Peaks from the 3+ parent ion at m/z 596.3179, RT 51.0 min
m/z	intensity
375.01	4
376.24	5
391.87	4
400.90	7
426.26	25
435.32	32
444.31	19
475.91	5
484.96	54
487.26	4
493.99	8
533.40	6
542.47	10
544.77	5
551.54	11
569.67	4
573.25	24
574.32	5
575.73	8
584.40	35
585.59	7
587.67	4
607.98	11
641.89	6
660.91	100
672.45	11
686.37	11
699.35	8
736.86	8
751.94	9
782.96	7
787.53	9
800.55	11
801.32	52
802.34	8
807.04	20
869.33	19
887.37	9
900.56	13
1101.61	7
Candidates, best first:
- (tmt)-ILGADTSVDLEET(-h2o)GR: 0.75
- (tmt)-ILGADTSVDLEE(-h2o)TGR: 0.05
- none of these: 0.20
The doubt is over which residue is modified.
From protein: ATP synthase F(1) complex subunit alpha, mitochondrial (Atp5f1a, Q03265)
Position in protein: 59-73
Peak annotations, assuming the first: b8-H2O++ (484.96), y7 (801.32), b4 (584.40), b7-H2O++ (435.32), y4-H2O (426.26), y5 (573.25), b14++ (807.04), y4 or b7++ (444.31), y8 (900.56), b6 (800.55), y6 (686.37), b11++ (672.45), b9++ (551.54), b10++ (607.98), b9-H2O++ (542.47), b7 (887.37), b5 (699.35), b12++ (736.86), b8++ (493.99), y7 isotope (802.34), b9 (1101.61), b4 isotope (585.59), y5 isotope (574.32), y10++ (544.77)

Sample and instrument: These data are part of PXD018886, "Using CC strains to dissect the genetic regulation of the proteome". The analysed material came from Mus musculus. Recorded for this sample: material: liver; strain: Collaborative Cross inbred strains (mixed); mixed: 10 Collaborative Cross mice of both sexes plus pooled reference channel. The proteins underwent trypsin digestion. Fragment spectra were generated by CID and measured on Orbitrap Fusion Lumos. Low-resolution MS/MS; allow 0.5 m/z on fragment masses.